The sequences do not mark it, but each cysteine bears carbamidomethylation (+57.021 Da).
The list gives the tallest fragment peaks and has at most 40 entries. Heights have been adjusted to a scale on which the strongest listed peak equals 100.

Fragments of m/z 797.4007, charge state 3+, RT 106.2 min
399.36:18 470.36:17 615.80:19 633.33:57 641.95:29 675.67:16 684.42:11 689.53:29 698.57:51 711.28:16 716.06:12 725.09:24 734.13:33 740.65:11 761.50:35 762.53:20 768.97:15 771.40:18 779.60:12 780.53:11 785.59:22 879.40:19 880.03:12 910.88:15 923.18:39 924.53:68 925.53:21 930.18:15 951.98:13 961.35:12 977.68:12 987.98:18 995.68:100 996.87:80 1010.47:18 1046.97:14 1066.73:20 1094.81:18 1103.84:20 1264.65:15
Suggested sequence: EELSSDK(+8)LEENIAYQYATIR(+10) (confident)
Modifications: a heavy SILAC label on K7 and a heavy SILAC label on R20 | Molecular formula: C91[13C]12H162N20[15N]6O38 | Theoretical neutral mass: 2389.1768 Da | Matched intensity: 79% | Organism: Staphylococcus aureus | Measured neutral mass: 2389.180 Da | Stretches of unproven order: D6-N11
Matched peaks:
* 399.36 = y3
* 470.36 = y4
* 615.80 = y15^3
* 633.33 = y5
* 641.95 = b11^2
* 689.53 = b12-H2O^2
* 698.57 = b12^2
* 725.09 = b13-H2O^2
* 734.13 = b13^2
* 761.50 = y6
* 762.53 = y6+i
* 879.40 = b15^2
* 923.18 = y15^2
* 924.53 = y7
* 925.53 = y7+i
* 951.98 = b16-H2O^2
* 961.35 = b16^2
* 995.68 = y8
* 996.87 = y8+i
* 1010.47 = y17^2
* 1046.97 = b18^2
* 1066.73 = y18^2
* 1094.81 = b19-H2O^2
* 1103.84 = b19^2
* 1264.65 = b11-H2O

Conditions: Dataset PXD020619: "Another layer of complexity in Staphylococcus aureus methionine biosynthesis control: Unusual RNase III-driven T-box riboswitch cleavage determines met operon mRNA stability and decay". The sample originates from Staphylococcus aureus subsp. aureus str. Newman. The proteins underwent trypsin digestion. How were the ions fragmented? By CID. Low-resolution MS/MS; allow 0.5 m/z on fragment masses.